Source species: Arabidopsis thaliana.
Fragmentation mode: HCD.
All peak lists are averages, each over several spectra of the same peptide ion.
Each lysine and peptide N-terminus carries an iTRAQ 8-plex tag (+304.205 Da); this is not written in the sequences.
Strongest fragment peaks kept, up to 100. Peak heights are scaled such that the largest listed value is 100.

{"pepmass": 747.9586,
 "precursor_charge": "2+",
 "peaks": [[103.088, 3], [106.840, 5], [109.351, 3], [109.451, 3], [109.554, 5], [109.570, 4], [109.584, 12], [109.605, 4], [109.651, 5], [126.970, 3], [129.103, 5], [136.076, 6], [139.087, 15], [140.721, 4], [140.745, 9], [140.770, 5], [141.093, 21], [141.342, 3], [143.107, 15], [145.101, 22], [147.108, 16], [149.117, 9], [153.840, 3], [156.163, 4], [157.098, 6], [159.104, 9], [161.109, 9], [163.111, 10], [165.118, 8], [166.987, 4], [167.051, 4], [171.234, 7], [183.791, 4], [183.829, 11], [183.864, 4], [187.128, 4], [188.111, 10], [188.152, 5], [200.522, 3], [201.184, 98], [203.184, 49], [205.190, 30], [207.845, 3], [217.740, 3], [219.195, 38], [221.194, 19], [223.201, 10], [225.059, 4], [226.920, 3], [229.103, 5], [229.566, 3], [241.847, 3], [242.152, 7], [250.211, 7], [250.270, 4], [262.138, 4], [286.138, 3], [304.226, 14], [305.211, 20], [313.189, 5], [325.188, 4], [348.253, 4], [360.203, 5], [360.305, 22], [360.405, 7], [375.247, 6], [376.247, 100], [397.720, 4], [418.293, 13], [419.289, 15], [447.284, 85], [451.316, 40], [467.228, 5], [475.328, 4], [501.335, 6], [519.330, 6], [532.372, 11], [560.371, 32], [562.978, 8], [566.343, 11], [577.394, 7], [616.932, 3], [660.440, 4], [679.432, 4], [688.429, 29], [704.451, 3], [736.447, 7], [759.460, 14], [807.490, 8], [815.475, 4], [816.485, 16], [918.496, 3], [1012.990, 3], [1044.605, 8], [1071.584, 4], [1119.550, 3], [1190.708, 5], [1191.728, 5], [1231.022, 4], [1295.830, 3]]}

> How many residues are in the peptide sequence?
A total of 9 residues.

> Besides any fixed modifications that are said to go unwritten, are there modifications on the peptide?
No, none to report.

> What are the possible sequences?
AALQAGIDK
Conf.: very high, 99%

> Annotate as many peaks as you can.
| m/z | ion |
|---|---|
| 242.152 | internal AGI |
| 286.138 | internal GID |
| 305.211 | tag ion |
| 313.189 | internal ALQ |
| 348.253 | a1 |
| 376.247 | b1 |
| 419.289 | a2 |
| 447.284 | b2 |
| 451.316 | y1 |
| 532.372 | a3 |
| 560.371 | b3 |
| 566.343 | y2 |
| 660.440 | a4 |
| 679.432 | y3 |
| 688.429 | b4 |
| 736.447 | y4 |
| 759.460 | b5 |
| 807.490 | y5 |
| 816.485 | b6 |
| 1044.605 | b8 |

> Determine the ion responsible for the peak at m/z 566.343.
You are looking at y2 at m/z 566.343, which corresponds to the last 2 residues (DK), charge 1+.

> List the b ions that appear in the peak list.
b1, b2, b3, b4, b5, b6 and b8.